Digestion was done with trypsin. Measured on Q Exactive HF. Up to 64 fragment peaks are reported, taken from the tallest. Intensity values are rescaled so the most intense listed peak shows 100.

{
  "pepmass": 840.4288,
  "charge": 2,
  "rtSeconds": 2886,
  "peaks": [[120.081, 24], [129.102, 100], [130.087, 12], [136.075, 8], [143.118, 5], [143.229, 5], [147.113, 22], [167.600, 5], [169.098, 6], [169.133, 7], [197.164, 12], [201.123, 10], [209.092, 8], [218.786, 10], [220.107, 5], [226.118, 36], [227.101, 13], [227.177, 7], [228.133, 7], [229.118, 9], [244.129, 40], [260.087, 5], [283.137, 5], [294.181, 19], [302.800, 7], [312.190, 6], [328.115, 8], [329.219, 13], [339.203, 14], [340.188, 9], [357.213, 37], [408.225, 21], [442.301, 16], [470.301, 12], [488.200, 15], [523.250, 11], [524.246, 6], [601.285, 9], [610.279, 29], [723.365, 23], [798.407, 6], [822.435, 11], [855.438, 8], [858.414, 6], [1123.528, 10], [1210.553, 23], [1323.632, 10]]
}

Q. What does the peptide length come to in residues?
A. Its length is 15 residues.

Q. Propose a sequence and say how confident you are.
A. KDIISGDEVLSDNFK (prob. 0.95)

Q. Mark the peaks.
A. 120.081: immonium F; 129.102: y(1)-H2O; 130.087: y(1)-NH3; 147.113: y(1); 201.123: int IS; 226.118: b(2)-H2O; 227.101: b(2)-NH3; 227.177: int II; 229.118: int DI; 244.129: b(2); 260.087: int SGD; 294.181: y(2); 329.219: a(3); 339.203: b(3)-H2O; 340.188: b(3)-NH3; 357.213: b(3); 408.225: y(3); 442.301: a(4); 470.301: b(4); 523.250: y(4); 610.279: y(5); 723.365: y(6); 822.435: y(7); 858.414: b(8); 1123.528: y(10); 1210.553: y(11); 1323.632: y(12)

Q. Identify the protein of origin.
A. Translationally-controlled tumor protein homolog (AFUA_1G16840, Q4WRB8, Aspergillus fumigatus), residues 5 to 19; it is shared, with other genes numbering 2.

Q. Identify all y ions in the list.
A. y1, y2, y3, y4, y5, y6, y7, y10, y11 and y12.

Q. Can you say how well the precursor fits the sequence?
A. Since the calculated m/z is 840.4280, the error works out to +1.0 ppm.

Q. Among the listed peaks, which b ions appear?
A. b2, b3, b4 and b8.